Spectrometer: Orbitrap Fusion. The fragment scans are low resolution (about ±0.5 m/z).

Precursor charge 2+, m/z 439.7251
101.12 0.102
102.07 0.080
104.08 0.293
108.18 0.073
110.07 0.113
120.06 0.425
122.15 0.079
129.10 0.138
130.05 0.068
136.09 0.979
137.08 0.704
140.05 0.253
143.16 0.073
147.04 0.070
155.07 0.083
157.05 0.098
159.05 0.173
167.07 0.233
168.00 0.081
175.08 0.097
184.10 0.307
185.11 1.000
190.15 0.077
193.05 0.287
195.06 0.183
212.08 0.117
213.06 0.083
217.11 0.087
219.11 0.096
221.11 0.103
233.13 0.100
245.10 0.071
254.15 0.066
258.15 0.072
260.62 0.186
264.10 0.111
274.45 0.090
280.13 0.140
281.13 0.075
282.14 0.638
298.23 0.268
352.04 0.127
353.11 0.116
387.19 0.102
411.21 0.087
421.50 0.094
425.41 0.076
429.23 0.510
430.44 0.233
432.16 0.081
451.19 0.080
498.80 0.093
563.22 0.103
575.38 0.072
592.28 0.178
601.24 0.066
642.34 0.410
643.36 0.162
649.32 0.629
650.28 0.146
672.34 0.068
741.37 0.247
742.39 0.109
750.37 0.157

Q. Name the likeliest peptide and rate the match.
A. QTGYMLR[Label:13C(6)15N(4)] - 0.99

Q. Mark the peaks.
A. 101.12 = a1, 104.08 = imm(M), 136.09 = imm(Y), 167.07 = y1-H2O, 185.11 = y1, 212.08 = b2-H2O, 298.23 = y2, 411.21 = y3-H2O, 429.23 = y3, 432.16 = b4-H2O, 563.22 = b5-H2O, 575.38 = y4-NH3, 592.28 = y4, 649.32 = y5, 650.28 = y5 isotope, 750.37 = y6

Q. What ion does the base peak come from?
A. The peak at m/z 185.11 is y1: the last residue (R), charge 1+.

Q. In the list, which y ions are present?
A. y1, y2, y3, y4, y5 and y6.

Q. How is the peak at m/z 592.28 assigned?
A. Ion: y4. m/z: 592.28. Corresponds to the last 4 residues (YMLR), charge 1+.

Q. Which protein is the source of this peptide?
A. BOS complex subunit NOMO1 (NOMO1, Q15155), residues 587 to 593; the same sequence is also encoded elsewhere (other genes: 2).